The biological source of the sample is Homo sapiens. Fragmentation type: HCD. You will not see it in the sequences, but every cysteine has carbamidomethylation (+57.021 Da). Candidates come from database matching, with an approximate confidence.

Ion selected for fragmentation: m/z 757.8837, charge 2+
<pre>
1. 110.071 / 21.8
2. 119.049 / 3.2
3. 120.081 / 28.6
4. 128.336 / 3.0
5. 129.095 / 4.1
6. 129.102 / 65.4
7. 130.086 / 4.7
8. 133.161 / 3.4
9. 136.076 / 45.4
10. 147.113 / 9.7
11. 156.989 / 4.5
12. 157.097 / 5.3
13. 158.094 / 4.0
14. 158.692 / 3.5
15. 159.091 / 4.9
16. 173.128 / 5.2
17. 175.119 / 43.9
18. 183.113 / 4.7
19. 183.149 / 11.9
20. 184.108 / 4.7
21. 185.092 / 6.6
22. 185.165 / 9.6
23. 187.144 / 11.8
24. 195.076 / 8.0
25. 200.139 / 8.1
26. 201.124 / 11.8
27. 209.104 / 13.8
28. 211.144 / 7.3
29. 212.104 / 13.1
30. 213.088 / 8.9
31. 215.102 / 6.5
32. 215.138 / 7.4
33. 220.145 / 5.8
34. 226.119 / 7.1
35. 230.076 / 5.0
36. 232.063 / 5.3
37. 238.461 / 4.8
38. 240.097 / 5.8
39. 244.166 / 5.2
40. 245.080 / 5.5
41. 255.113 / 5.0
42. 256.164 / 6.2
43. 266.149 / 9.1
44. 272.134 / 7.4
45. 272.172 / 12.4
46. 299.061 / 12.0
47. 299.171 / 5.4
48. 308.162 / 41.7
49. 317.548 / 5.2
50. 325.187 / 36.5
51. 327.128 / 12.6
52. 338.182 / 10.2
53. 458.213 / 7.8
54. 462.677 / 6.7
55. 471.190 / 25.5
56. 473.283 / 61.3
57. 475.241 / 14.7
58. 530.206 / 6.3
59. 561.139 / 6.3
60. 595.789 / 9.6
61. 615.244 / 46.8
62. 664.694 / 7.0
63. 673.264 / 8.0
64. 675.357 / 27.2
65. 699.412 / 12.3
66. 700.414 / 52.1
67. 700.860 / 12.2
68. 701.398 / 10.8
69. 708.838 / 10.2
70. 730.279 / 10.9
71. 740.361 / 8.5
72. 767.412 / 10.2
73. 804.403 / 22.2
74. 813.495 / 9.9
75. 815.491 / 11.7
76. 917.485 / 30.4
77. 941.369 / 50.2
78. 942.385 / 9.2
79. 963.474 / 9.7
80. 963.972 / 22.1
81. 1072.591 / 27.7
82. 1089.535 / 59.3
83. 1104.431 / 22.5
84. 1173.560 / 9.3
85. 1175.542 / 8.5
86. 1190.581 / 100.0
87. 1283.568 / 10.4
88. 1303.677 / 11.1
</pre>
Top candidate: NPITGDLETVHYR
Match probability: 99%
Mods: none
Calculated monoisotopic mass: 1513.7525 Da
Error: +0.2 ppm
Explained intensity: 39%
Protein: Prolyl 4-hydroxylase subunit alpha-1 (P4HA1, P13674)
Protein positions: 367-379
Taxon: Homo sapiens
Measured neutral mass: 1513.753 Da
Residues the ladder does not order: G5-D6, T9-V10
Ion assignments: y1 = 175.119, y2 = 338.182, y3 = 475.241, y5 = 675.357, y6 = 804.403, y7 = 917.485, y9 = 1089.535, y10 = 1190.581, y10^2 = 595.789, y11 = 1303.677, y12^2 = 700.860, b2 = 212.104, b3 = 325.187, y1-17 = 158.094, y3-17 = 458.213, y10-17 = 1173.560, b2-17 = 195.076, b3-17 = 308.162, a2 = 184.108, immonium H = 110.071, immonium Y = 136.076